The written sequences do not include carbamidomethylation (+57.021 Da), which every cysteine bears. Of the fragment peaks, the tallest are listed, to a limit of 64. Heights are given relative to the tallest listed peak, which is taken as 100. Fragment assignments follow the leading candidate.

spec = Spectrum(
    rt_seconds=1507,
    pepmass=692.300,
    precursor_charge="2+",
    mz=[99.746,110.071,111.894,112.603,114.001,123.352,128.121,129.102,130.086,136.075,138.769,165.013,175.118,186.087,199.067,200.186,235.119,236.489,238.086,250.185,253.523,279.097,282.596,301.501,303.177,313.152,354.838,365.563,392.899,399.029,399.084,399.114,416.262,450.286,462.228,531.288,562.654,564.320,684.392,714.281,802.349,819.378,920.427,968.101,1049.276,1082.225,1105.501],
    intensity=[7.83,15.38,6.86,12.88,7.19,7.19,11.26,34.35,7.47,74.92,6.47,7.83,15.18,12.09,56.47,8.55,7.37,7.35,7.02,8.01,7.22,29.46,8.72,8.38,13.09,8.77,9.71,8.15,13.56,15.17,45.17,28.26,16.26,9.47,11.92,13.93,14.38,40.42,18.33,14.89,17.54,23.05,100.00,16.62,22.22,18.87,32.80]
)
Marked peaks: 175.118 (y1+ +R); 303.177 (y2+ +Q); 416.262 (y3+ +I); 531.288 (y4+ +D); 819.378 (y6+ +QC); 920.427 (y7+ +T); 1105.501 (y9+ +GQ); 279.097 (b2+ +YD); 802.349 (y6-NH3+); 136.075 (immonium Y)
Likeliest peptide: YDGQTQCDIQR
Estimated probability: 0.99
Chemical formula: C55H86N18O22S
Calculated monoisotopic mass: 1382.5885 Da
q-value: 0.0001
Observed mass: 1382.585 Da
Residues the ladder does not order: Y1-D2, G3-Q4, Q6-C7

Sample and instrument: The biological source of the sample is Schistosoma mansoni. Sample details: material: esophageal fragment of adult worm; time: adult, 45 days after mouse infection. Digestion: trypsin. Instrument | Q Exactive HF.